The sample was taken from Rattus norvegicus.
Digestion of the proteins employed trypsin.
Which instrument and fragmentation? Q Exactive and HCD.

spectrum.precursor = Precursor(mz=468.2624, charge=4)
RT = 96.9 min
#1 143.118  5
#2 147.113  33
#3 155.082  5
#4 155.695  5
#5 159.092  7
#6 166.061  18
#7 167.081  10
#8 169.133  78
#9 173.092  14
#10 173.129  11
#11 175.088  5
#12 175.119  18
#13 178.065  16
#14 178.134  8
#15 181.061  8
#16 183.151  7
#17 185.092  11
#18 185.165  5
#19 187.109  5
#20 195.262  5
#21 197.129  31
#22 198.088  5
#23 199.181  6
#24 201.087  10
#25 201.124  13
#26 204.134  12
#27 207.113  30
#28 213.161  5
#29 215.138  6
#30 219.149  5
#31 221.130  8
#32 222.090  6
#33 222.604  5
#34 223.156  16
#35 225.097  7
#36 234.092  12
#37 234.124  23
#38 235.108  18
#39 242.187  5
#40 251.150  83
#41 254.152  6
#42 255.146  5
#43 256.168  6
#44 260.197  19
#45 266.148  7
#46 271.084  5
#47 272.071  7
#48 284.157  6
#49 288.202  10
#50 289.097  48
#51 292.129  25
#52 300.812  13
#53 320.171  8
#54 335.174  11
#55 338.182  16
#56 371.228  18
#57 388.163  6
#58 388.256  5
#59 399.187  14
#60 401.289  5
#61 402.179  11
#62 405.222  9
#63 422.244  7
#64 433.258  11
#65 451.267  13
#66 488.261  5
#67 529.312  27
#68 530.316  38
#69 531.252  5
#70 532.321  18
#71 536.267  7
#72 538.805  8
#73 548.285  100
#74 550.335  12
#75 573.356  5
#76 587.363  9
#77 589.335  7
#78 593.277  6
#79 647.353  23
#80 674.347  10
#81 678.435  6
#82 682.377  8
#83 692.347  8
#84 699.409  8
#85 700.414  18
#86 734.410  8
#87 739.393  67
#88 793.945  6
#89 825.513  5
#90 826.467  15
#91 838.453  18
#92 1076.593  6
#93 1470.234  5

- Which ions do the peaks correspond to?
  y1 +K = 147.113, y2 +L = 260.197, y3 +Q = 388.256, y4 +C(+57.02) = 548.285, y5 +V = 647.353, b2 +LH = 251.150, b3 +S = 338.182, b4 +L = 451.267, b5 +V = 550.335, b6 +K = 678.435, b10^2+ = 538.805, y2-H2O = 242.187, y3-NH3 = 371.228, b3-H2O = 320.171, b4-H2O = 433.258, b5-H2O = 532.321, a2 = 223.156, internal VC(+57.02)Q = 388.163, internal PSVD = 399.187, internal C(+57.02)QL = 402.179

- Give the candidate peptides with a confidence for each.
  - LHSLVKPSVDFVC(+57.02)QLK (99%)

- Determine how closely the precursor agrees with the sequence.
  Error in ppm: +1.2 (calculated m/z 468.2618).

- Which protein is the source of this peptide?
  Glutathione S-transferase LANCL1 (Lancl1, Q9QX69), residues 240 to 255.

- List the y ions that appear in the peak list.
  y1, y2, y3, y4 and y5.

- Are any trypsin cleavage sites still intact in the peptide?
  Missed sites: 0.